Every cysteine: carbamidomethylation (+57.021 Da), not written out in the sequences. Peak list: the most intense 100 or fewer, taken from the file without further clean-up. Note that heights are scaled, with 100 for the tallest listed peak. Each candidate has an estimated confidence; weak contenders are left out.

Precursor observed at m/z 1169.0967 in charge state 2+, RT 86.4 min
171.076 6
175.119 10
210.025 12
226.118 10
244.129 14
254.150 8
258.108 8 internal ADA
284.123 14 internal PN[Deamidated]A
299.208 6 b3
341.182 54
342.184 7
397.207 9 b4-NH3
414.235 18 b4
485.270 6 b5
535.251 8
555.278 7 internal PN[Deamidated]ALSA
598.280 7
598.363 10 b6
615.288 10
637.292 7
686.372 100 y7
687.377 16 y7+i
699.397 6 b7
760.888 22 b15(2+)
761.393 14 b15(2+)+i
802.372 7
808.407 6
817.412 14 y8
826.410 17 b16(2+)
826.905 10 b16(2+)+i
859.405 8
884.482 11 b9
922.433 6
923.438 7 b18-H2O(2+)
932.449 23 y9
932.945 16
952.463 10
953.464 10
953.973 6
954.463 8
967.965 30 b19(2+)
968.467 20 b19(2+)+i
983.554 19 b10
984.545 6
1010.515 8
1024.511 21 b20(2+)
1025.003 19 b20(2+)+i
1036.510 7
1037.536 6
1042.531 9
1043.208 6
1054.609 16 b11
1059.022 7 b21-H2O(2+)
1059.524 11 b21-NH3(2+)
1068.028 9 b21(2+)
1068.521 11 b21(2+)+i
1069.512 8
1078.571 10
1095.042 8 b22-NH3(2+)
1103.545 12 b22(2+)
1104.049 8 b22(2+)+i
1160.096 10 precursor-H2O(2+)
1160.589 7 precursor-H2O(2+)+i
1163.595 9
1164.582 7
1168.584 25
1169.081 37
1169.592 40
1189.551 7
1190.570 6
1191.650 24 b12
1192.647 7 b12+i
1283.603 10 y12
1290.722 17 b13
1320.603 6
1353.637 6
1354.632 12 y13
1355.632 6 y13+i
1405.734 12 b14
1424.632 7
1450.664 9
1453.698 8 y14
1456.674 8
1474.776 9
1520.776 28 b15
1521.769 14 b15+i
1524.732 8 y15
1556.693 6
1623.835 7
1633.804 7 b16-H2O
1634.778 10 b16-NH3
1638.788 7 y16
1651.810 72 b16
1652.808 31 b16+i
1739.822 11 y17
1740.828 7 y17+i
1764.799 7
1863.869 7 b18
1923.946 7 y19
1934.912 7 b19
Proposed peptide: KVADALTNAVAHVDDMPN[Deamidated]ALSAL
Assignment confidence: 90%
Mods: deamidation on N18
Calculated monoisotopic mass: 2336.1682 Da
Precursor error: +4.5 ppm
Share of listed intensity explained: 63%
Backbone bonds with an ion: 19 of 22
Source protein: Hemoglobin subunit alpha (HBA1, P69905)
Residues: 62-84
Species: Homo sapiens
Measured neutral mass: 2336.179 Da
Residues the ladder does not order: K1-A3, P17-N18

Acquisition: The sample originates from Homo sapiens. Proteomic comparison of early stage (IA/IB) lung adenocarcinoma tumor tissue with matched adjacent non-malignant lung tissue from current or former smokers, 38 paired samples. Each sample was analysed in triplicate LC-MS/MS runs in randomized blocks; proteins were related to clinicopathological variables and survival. Experimental condition: material: lung tissue; clinical group: adjacent non-malignant lung tissue; method: nanoLC-MS/MS, Q Exactive Plus, data-dependent, label-free. Frag. method: HCD.